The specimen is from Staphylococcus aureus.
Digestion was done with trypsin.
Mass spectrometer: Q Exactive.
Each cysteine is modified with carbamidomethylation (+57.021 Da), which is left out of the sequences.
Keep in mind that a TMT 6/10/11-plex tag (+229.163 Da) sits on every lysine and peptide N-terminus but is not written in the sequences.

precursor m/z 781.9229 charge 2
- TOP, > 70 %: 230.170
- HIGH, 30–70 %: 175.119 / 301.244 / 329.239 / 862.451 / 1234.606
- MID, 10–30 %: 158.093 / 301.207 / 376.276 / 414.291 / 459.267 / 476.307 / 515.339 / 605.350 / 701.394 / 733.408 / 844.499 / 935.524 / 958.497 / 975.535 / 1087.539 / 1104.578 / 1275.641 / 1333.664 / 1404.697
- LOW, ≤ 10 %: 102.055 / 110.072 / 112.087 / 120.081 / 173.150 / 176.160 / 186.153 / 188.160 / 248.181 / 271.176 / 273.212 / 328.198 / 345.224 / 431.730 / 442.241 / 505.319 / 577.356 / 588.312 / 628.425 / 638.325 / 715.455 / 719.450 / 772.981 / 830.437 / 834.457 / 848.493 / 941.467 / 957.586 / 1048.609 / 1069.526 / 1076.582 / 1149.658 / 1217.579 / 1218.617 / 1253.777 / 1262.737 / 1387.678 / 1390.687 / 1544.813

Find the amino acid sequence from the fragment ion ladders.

The precursor's neutral mass is 1561.831 Da, given m/z 781.9229 and charge 2+.

Start at 19.018 (water plus a proton) and follow the y series from the C-terminus:
y1 175.119: +156.101 = R
y3 345.224: +170.105 = a gap that could be A + V, or G + L/I
y4 459.267: +114.043 = N
y5 588.312: +129.045 = E
y6 701.394: +113.082 = L/I
y7 830.437: +129.043 = E
y8 958.497: +128.060 = Q
y9 1087.539: +129.042 = E
y10 1234.606: +147.067 = F
Spacing between the final y ion and MH+: 328.23 = V with the terminal +229.16

From the N-terminus, the b series, with one proton (1.007) as its origin:
b1 329.239: +328.232 = V with the terminal +229.16
b2 476.307: +147.068 = F
b3 605.350: +129.043 = E
b4 733.408: +128.058 = Q
b5 862.451: +129.043 = E
b6 975.535: +113.084 = L/I
b7 1104.578: +129.043 = E
b8 1218.617: +114.039 = N
b9 1275.641: +57.024 = G
Subtract the last b ion from the whole peptide (MH+, less water): 269.19 = a gap that could be L/I + R

Joining the ladders at b 1275.641 and y 175.119: 113.09 = L/I

VFEQELENGLR, calculated mass 1561.830 Da, is the peptide that was matched. Note that the steps do not separate L from I.

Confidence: 99%
Fragment annotation:
102.06: imm. E
112.09: imm. R-NH3
120.08: imm. F
158.09: y1-NH3
175.12: y1
230.17: whole tag
271.18: y2-NH3
301.24: a1
328.20: y3-NH3
329.24: b1
345.22: y3
442.24: y4-NH3
459.27: y4
476.31: b2
577.36: a3
588.31: y5
605.35: b3
701.39: y6
733.41: b4
830.44: y7
834.46: a5
862.45: b5
941.47: y8-NH3
958.50: y8
975.54: b6
1069.53: y9-H2O
1076.58: a7
1087.54: y9
1104.58: b7
1217.58: y10-NH3
1218.62: b8
1234.61: y10
1275.64: b9